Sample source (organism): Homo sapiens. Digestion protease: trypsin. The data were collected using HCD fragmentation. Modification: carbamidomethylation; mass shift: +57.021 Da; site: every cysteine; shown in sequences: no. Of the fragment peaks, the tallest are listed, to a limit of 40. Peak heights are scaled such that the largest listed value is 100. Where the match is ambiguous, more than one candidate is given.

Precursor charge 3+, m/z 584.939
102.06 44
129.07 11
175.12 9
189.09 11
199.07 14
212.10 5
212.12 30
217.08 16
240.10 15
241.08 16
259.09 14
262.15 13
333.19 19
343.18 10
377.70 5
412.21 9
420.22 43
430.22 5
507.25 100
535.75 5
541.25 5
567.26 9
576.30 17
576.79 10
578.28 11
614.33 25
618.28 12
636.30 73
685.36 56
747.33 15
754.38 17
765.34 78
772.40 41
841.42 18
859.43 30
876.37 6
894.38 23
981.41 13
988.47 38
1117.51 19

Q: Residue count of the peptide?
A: 16 residues long.

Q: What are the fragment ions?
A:
  102.06 immonium E
  175.12 y1
  189.09 int SE-CO
  199.07 int SE-H2O
  217.08 int SE
  241.08 int EE-H2O
  259.09 int EE
  262.15 y2
  333.19 y3
  343.18 b6 2+
  377.70 b7-H2O 2+
  420.22 y4
  430.22 b8 2+
  507.25 y5
  614.33 b5
  618.28 y6-H2O
  636.30 y6
  685.36 b6
  747.33 y7-H2O
  754.38 b7-H2O
  765.34 y7
  772.40 b7
  841.42 b8-H2O
  859.43 b8
  876.37 y8-H2O
  894.38 y8
  981.41 y9
  988.47 b9
  1117.51 b10

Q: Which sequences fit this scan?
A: LRNTEASSEEESSASR
Conf.: almost certain

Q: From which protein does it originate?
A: Lysine-specific demethylase 4C (KDM4C, Q9H3R0), residues 422 to 437.